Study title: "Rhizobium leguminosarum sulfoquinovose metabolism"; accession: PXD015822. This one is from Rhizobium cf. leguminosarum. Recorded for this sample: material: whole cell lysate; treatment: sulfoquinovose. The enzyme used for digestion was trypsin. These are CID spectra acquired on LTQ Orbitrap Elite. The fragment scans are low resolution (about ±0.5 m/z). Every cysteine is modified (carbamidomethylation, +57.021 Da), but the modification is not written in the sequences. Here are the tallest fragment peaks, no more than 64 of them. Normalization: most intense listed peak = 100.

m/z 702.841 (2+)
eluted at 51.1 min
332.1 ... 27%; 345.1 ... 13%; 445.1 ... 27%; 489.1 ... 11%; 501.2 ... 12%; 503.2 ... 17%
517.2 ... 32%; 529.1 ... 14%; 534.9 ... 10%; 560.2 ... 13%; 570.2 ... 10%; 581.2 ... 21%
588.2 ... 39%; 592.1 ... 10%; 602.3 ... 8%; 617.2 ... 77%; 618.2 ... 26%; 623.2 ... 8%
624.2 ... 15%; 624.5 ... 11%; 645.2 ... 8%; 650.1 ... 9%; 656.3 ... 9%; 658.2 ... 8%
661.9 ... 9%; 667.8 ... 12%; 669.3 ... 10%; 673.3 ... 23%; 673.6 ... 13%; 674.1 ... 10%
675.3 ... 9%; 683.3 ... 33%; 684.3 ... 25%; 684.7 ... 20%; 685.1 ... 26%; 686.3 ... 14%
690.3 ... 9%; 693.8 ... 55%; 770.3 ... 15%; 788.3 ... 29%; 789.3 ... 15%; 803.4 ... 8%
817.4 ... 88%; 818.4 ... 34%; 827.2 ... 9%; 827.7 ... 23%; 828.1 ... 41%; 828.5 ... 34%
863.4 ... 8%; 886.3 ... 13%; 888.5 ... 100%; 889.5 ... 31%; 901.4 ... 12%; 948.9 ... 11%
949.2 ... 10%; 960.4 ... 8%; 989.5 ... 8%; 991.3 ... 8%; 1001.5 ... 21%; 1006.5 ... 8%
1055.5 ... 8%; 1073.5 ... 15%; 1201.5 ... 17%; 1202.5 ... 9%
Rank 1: AGDCLALSGDLGAGK
Assignment confidence: 65%
Competing matches: AGDCIALSGDLGAGK, 30%
Annotation (top candidate):
y4	332.1
y5	445.1
y6	560.2
y7	617.2
y9	817.4
y10	888.5
y11	1001.5
y11(2+)	501.2
y12(2+)	581.2
b5	517.2
b6	588.2
b8	788.3
b10	960.4
b11	1073.5
b13	1201.5
y14-18(2+)	658.2
b6-18	570.2
b7-18	683.3
b8-18	770.3
b9-18	827.2
b11-18	1055.5
a5	489.1
a7	673.3
prec-18(2+)	693.8
y7 13C	618.2
b8 13C	789.3
y9 13C	818.4
y10 13C	889.5
b13 13C	1202.5